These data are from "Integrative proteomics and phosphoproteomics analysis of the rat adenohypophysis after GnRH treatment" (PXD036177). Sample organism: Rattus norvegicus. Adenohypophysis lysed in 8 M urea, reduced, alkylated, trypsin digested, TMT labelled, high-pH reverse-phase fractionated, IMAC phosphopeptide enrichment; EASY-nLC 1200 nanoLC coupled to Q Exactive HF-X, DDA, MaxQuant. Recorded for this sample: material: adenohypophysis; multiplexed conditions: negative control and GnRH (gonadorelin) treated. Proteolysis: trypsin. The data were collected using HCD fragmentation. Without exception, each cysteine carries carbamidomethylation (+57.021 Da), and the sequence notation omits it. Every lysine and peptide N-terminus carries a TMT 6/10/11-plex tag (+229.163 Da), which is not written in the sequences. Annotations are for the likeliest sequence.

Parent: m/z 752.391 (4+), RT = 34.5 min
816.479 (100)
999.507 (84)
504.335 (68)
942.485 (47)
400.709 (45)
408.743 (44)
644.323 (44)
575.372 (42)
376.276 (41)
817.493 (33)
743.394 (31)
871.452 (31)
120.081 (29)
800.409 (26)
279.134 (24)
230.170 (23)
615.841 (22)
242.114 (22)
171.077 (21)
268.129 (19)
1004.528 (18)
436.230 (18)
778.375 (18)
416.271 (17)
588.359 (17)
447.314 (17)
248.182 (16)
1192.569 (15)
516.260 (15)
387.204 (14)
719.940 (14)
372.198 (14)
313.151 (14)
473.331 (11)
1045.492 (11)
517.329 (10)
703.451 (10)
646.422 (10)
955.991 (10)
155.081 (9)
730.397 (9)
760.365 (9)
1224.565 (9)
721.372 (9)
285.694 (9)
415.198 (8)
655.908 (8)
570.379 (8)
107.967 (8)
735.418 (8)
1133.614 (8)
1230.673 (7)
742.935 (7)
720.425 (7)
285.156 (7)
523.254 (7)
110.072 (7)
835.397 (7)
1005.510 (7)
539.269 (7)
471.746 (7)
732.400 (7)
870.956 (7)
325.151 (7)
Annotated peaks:
376.276 → y1
447.314 → y2
504.335 → y3
575.372 → y4
816.479 → y7
408.743 → y7^2+
1133.614 → y10
1230.673 → y11
615.841 → y11^2+
870.956 → y17^2+
955.991 → y19^2+
1004.528 → y20^2+
516.260 → b3
644.323 → b5
743.394 → b6
800.409 → b7
871.452 → b8
942.485 → b9
999.507 → b10
1192.569 → b12-NH3
155.081 → internal-GP
171.077 → internal-P[Oxidation]G
242.114 → internal-P[Oxidation]GA
268.129 → internal-GPP[Oxidation]
285.156 → internal-GAVG
313.151 → internal-GPTG
325.151 → internal-GPP[Oxidation]G
415.198 → internal-PP[Oxidation]GF
523.254 → internal-PP[Oxidation]GPTG
120.081 → imm(F)
230.170 → tag ion
Interpretation: GNDGAVGAAGPP[Oxidation]GPTGPTGPP[Oxidation]GFP[Oxidation]GAAGAK
Confidence: likely